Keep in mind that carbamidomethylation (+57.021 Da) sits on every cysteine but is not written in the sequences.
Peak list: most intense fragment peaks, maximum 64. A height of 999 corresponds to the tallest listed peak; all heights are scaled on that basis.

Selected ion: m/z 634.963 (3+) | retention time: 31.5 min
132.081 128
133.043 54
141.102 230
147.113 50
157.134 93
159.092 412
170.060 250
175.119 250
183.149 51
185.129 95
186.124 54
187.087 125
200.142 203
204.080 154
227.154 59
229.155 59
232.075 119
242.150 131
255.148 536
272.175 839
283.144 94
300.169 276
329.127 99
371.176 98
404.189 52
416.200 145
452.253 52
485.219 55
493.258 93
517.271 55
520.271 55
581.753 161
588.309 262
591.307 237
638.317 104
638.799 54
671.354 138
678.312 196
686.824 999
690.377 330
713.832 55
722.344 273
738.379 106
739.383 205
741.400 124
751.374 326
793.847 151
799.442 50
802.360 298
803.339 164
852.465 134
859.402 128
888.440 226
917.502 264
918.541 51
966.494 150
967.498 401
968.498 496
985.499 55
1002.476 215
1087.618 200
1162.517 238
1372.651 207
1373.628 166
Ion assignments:
ion	m/z
y1 +R	175.119
y3 +ND	404.189
y4 +I	517.271
y5 +A	588.309
y6 +Y	751.374
y7 +H	888.440
y8 +N	1002.476
y9 +C	1162.517
y9^2	581.753
y11 +PL	1372.651
y11^2	686.824
y12^2 +A	722.344
y13^2 +C	802.360
b2 +WL	300.169
y11-17^2	678.312
y12-17^2	713.832
y13-17^2	793.847
a2	272.175
internal-AI-28	157.134
internal-AI	185.129
internal-CA-28	204.080
internal-CA	232.075
internal-CAP	329.127
internal-PLC	371.176
internal-PLCN	485.219
C(cam) immonium	133.043
W immonium	159.092
Proposed peptide: WLCAPLCNHYAINDR (prob. 99%)
PTMs: only the fixed ones
Formula: C83H123N25O23S2
Matched intensity: 52%
Source protein: DNA mismatch repair protein Msh6 (MSH6, P52701)
Protein positions: 777-791

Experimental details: Taxon: Homo sapiens. Recorded for this sample: run type: fraction series; strain: Hep3B; material: cells; health: hepatocellular carcinoma; method: Q Exactive, data-dependent LC-MS/MS; fraction: fraction 14. Which fragmentation method? HCD.